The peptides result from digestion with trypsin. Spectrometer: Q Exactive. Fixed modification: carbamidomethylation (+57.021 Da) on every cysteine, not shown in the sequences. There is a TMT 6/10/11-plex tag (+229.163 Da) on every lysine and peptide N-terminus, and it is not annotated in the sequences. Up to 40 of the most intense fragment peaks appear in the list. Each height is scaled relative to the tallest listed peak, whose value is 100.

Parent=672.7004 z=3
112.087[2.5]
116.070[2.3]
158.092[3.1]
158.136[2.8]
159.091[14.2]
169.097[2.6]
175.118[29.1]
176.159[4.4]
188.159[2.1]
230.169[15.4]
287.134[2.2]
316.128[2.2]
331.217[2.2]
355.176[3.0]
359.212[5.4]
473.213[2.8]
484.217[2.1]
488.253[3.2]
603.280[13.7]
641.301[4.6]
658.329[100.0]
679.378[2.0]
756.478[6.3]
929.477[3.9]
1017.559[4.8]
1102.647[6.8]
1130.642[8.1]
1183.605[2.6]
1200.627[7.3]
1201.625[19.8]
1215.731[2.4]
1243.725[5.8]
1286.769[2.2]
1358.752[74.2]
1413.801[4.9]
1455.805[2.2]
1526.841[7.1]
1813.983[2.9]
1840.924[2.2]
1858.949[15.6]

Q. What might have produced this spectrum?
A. EEDKGLLDPAWER - 99%

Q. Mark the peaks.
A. 658.329 y5, 1358.752 b8, 175.118 y1, 230.169 whole tag, 159.091 imm(W), 603.280 b3, 1130.642 b6, 1526.841 b10, 1102.647 a6, 1243.725 b7, 359.212 b1, 1413.801 y10, 1017.559 b5, 641.301 y5-NH3, 488.253 b2, 158.092 y1-NH3, 355.176 int. PAW, 473.213 y3-NH3, 169.097 int. PA, 112.087 imm(R-NH3), 1215.731 a7, 1455.805 b9, 316.128 int. WE, 331.217 a1, 287.134 y2-NH3, 484.217 int. PAWE

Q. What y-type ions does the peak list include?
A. y1, y5 and y10.

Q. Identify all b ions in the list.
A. b1, b2, b3, b5, b6, b7, b8, b9 and b10.